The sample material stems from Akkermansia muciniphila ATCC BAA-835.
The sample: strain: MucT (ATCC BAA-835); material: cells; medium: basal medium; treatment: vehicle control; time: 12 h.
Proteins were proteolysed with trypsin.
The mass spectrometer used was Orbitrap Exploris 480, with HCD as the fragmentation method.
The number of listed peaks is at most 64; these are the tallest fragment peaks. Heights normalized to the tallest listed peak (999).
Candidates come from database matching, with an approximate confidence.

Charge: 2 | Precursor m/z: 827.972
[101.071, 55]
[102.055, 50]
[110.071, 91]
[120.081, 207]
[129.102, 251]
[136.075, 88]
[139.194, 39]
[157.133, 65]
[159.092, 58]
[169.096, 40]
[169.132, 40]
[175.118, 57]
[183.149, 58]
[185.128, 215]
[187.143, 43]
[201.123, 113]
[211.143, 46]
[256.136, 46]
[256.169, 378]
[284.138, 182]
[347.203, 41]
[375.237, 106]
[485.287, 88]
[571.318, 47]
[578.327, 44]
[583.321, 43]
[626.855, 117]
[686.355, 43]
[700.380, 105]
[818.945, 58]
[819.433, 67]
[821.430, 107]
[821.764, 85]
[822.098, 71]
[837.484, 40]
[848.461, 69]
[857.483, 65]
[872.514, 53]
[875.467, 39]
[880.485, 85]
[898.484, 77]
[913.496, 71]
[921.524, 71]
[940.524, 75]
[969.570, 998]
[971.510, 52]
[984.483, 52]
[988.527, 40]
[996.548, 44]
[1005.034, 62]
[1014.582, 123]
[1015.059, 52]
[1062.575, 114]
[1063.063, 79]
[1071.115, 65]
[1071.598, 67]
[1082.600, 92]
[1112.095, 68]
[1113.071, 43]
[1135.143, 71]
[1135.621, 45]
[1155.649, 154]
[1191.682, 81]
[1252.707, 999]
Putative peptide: LAAFPWPAELIVTAR, probability 0.99
Modifications: none
Chemical formula: C80H123N19O19
Calculated mass: 1653.9243 Da
Intensity explained: 57%
Protein: Glutamine amidotransferase class-I (Amuc_1950, B2UNP7)
Order not fixed by the main ion series: L1-A2, A8-V12, T13-A14
What each peak is: E immonium 102.055, F immonium 120.081, a2 157.133, W immonium 159.092, internal PA 169.096, y1 175.118, b2 185.128, internal VT 201.123, b3 256.169, internal PW 284.138, y3 347.203, y9^2+ 485.287, y10^2+ 578.327, y11^2+ 626.855, b6 686.355, y12^2+ 700.380, y8 872.514, y9 969.570, y10 1155.649, y11 1252.707